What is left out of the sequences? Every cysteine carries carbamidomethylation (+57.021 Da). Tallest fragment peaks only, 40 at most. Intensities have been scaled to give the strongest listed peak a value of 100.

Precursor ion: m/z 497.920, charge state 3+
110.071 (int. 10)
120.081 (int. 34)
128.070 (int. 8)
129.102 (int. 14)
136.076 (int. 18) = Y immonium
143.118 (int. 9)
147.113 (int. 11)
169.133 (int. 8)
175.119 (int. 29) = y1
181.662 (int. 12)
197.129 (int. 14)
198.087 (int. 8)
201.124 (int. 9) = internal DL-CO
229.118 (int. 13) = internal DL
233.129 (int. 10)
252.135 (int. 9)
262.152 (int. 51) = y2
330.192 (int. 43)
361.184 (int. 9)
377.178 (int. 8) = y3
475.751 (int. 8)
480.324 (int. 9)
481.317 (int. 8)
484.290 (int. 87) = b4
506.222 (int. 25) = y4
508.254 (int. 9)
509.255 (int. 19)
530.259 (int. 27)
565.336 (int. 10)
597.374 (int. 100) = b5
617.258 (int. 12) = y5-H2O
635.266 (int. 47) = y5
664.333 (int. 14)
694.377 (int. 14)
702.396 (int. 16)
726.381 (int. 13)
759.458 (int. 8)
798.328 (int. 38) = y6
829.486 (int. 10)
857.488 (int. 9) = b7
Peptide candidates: {"IRVDLPYEEDSR": "99%"}
Modified residues: none
Explained intensity: 55%
Protein's organism: Mycobacterium tuberculosis
Neutral mass: 1490.738 Da
Residues whose order the peaks leave open: I1-D4

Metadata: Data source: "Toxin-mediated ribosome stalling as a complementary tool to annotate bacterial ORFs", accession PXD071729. Origin (species): Mycobacterium tuberculosis H37Rv. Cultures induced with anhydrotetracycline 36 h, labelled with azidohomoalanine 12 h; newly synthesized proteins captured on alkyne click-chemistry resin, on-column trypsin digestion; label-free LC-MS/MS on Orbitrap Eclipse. Digest: trypsin. Spectra were acquired on Orbitrap Eclipse.